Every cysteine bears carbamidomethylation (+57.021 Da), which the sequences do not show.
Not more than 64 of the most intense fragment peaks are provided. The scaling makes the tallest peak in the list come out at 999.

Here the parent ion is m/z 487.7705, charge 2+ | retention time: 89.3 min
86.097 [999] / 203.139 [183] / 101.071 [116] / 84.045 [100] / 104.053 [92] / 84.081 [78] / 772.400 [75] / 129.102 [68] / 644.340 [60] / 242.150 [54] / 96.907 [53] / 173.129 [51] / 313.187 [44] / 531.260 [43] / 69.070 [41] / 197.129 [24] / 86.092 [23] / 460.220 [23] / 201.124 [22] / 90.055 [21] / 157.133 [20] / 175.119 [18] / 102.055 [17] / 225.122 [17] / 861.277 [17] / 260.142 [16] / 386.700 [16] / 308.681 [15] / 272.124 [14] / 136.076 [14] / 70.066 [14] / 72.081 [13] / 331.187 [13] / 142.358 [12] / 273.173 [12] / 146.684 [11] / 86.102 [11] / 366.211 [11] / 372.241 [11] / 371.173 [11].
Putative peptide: MKEAALQIA
Probability correct: 99%
Modifications: none | Molecular formula: C42H75N11O13S | Calculated monoisotopic mass: 973.5267 Da | Precursor mass error: -0.2 ppm | Bonds covered: 6 of 8 | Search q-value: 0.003 | Order not fixed by the main ion series: M1-K2, E3-A4
Peaks accounted for: 84.05 is imm. E-18 | 84.08 is imm. K-17 | 86.10 is imm. L/I | 90.06 is y1 | 101.07 is imm. Q | 102.06 is imm. E | 104.05 is imm. M | 203.14 is y2 | 242.15 is internal LQ | 260.14 is b2 | 272.12 is internal EAA | 313.19 is y3-18 | 371.17 is b3-18 | 386.70 is b7(2+) | 460.22 is b4 | 531.26 is b5 | 644.34 is b6 | 772.40 is b7

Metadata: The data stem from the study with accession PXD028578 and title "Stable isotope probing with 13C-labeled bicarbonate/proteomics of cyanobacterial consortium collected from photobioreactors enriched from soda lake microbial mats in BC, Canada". Conditions of this sample: organism: cyanobacterial consortium (Candidatus Phormidium alkaliphilum with heterotrophic bacteria); material: cell pellet; treatment: 13C-bicarbonate (2% 13C); setting: stirred photobioreactor, 16:8 h light:dark. Digested with trypsin. Instrument used: Q Exactive. Fragmentation used: HCD.